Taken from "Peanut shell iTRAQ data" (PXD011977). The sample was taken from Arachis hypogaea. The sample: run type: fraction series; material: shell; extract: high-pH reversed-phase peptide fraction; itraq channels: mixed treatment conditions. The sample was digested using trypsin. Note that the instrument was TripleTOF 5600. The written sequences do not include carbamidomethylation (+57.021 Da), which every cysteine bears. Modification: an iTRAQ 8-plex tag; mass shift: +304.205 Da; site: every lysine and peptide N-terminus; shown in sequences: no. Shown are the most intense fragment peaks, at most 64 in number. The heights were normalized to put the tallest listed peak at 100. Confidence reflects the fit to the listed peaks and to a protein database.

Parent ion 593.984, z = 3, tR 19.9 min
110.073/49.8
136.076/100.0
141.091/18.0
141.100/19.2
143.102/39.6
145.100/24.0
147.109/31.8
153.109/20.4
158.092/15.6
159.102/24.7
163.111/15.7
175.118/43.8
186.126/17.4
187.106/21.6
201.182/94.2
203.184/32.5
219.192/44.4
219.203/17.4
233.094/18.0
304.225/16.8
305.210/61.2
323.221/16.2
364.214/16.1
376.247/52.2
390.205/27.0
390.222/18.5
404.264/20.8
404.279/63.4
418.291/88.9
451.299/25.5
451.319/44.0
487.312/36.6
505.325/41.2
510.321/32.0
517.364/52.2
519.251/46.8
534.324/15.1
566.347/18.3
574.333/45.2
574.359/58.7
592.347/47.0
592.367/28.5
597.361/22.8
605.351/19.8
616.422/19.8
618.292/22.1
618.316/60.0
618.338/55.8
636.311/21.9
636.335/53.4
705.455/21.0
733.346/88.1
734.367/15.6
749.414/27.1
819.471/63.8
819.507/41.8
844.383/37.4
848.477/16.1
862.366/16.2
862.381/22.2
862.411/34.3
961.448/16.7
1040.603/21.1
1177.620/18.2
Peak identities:
175.118  y1
390.205  y3
519.251  y4
618.316  y5
733.346  y6
862.381  y7
961.448  y8
418.291  b1
505.325  b2
592.367  b3
705.455  b4
819.471  b5
158.092  y1-NH3
844.383  y7-H2O
487.312  b2-H2O
574.359  b3-H2O
305.210  tag ion
Sequences that fit:
#1 LSSINVEN(deam)VETNR, probability 99%
Modified residues: deamidation on N8
Formula: C67[13C]7H126N21[15N]O28
Calculated mass: 1778.9317 Da
Backbone bonds with an ion: 11 of 12
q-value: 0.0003
Source protein: Fructose-bisphosphate aldolase (Ahy_A07g032979, T2B9M0)
Position in protein: 40-52
Taxon: Arachis hypogaea